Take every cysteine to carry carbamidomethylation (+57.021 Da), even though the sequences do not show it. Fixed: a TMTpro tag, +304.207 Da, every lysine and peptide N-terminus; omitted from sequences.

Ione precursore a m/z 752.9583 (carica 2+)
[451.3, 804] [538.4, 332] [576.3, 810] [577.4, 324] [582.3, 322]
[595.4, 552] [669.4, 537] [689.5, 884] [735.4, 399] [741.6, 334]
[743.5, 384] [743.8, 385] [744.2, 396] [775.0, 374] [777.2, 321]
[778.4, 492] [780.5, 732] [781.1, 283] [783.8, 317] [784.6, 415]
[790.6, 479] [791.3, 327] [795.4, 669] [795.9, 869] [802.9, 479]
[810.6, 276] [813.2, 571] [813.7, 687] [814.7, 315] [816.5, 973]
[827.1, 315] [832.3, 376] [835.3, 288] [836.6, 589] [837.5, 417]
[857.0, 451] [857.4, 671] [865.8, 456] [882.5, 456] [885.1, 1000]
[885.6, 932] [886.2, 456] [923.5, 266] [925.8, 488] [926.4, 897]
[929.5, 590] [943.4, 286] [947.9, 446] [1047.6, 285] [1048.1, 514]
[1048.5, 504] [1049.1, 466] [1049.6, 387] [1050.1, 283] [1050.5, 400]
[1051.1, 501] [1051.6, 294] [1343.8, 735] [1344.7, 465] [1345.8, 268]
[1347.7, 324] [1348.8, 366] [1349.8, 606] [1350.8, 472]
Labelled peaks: y1 +K at 451.3 | y2 +M at 582.3 | y3 +S at 669.4 | y4 +F at 816.5 | y5 +I at 929.5 | b3 +SAI at 576.3 | b4 +I at 689.5 | b5 +F at 836.6 | b6 +S at 923.5 | precursor-18(2+) at 744.2 | b3 M+1 at 577.4
Leading candidate: SAIIFSMK, 99%
Modified residues: only the fixed ones
Elemental formula: C57[13C]14H119N11[15N]4O17S
Error: +2.7 ppm
Backbone bonds with an ion: 5 of 7
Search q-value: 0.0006
Neutral mass: 1503.902 Da
Residues the ladder does not order: S1-I3

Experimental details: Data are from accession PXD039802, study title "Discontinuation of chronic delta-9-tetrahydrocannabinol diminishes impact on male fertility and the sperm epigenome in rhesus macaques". Taxon: Macaca mulatta. Experimental condition: run type: fraction series; material: seminal fluid; mixed conditions: pre-THC, moderate THC, heavy THC and post-discontinuation samples plus pooled reference. Digest: trypsin. Acquisition instrument: Orbitrap Fusion. Fragments were measured at unit resolution, so match them within 0.5 m/z.